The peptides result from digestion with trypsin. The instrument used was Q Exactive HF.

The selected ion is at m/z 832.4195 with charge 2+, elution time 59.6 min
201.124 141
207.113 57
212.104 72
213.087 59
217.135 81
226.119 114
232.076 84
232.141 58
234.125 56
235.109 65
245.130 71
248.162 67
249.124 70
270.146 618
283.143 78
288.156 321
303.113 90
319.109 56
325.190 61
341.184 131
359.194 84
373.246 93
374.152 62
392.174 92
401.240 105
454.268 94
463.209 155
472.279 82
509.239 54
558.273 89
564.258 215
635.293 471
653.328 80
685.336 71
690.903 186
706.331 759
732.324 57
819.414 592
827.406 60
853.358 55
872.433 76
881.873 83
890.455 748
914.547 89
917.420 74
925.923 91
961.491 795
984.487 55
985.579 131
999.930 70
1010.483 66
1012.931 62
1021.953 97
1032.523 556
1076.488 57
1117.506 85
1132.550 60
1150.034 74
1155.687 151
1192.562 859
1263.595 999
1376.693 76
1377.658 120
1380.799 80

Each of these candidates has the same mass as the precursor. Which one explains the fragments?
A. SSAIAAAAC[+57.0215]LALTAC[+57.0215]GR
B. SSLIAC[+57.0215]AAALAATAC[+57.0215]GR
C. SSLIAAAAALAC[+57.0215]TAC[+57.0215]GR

Selected: B, SSLIAC[+57.0215]AAALAATAC[+57.0215]GR. b and y ions matched in the spectrum: 6 for A, 16 for B and 10 for C.

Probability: 99%
Peaks accounted for:
SL internal	201.124
AC[+57.0215] internal	232.076
y2	232.141
b3-H2O	270.146
b3	288.156
AC[+57.0215]A internal	303.113
a4	373.246
AC[+57.0215]AA internal	374.152
y3	392.174
b4	401.240
b5-H2O	454.268
y4	463.209
b5	472.279
y5	564.258
y6	635.293
b7-H2O	685.336
y7	706.331
y8	819.414
b9-H2O	827.406
y9-H2O	872.433
y9	890.455
y10	961.491
y11	1032.523
y12	1192.562
y13	1263.595
y14	1376.693